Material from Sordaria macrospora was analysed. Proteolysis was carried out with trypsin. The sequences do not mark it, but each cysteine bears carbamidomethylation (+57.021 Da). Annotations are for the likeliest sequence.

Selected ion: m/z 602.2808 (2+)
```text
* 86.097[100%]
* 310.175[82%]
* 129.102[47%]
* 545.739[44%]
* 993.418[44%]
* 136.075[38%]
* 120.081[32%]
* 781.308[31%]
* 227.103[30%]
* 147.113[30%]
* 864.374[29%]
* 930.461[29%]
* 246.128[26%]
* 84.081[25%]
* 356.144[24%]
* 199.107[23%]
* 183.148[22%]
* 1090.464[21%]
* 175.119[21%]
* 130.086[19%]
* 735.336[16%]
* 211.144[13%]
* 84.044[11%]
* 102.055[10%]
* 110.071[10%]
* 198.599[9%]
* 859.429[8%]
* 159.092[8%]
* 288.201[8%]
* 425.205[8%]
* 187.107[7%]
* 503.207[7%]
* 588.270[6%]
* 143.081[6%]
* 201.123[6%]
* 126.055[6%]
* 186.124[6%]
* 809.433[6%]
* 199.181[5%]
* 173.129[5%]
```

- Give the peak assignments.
  147.113 is y1 | 310.175 is y2 | 425.205 is y3 | 588.270 is y4 | 735.336 is y5 | 864.374 is y6 | 993.418 is y7 | 1090.464 is y8 | 545.739 is y8++ | 211.144 is b2 | 129.102 is y1-H2O | 130.086 is y1-NH3 | 183.148 is a2 | 199.107 is int(PE-CO) | 227.103 is int(PE) | 356.144 is int(PEE) | 781.308 is int(PEEFYD) | 84.044 is E-H2O immonium | 84.081 is K-NH3 immonium | 86.097 is L/I immonium | 102.055 is E immonium | 120.081 is F immonium | 136.075 is Y immonium

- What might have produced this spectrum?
  LPEEFYDYK, almost certain, 99%

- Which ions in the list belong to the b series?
  b2.